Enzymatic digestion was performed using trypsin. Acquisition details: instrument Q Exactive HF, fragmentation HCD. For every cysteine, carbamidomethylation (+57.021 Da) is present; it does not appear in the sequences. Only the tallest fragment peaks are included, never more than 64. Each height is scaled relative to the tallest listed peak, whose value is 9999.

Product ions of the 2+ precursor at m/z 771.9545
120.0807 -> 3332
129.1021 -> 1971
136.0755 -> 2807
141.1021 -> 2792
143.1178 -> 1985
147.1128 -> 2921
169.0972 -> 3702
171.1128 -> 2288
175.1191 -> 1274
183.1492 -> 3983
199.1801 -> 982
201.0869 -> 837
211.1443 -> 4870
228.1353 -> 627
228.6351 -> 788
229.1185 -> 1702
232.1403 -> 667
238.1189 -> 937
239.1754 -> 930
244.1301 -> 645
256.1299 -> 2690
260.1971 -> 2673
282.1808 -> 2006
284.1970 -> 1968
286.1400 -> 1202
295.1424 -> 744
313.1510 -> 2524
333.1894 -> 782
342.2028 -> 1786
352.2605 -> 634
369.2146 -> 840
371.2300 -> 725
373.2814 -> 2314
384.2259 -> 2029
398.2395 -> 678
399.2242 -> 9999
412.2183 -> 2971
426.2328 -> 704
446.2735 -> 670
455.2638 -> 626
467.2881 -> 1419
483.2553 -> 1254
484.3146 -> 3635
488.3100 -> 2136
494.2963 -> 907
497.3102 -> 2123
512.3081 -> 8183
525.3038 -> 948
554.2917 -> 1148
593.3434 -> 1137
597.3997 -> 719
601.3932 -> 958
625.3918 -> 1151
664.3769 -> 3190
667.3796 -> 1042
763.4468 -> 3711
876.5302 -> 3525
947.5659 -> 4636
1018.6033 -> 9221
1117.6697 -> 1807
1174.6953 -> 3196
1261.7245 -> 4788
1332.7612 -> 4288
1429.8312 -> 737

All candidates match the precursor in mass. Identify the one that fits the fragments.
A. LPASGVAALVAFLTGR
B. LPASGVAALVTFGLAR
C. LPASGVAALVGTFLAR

A
Matched b and y ion counts: 21 for A, 17 for B and 17 for C.

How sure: near certain
Fragment ions: 1018.6033 y10+ | 211.1443 b2+ | 1261.7245 y13+ | 947.5659 y9+ | 1332.7612 y14+ | 183.1492 a2+ | 763.4468 y7+ | 169.0972 int PA | 876.5302 y8+ | 120.0807 imm. F | 1174.6953 y12+ | 664.3769 y6+ | 412.2183 int PASGV | 141.1021 int PA-CO | 256.1299 int PAS | 313.1510 int PASG | 171.1128 int VA | 497.3102 a6+ | 282.1808 b3+ | 143.1178 int VA-CO | 284.1970 int ALV | 1117.6697 y11+ | 175.1191 y1+ | 483.2553 int PASGVA | 593.3434 y5+ | 667.3796 b8+ | 525.3038 b6+ | 238.1189 int PAS-H2O | 369.2146 b4+ | 333.1894 y3+ | 1429.8312 y15+ | 426.2328 b5+ | 398.2395 a5+ | 446.2735 y4+ | 232.1403 y2+ | 244.1301 int SGV | 228.1353 int GVA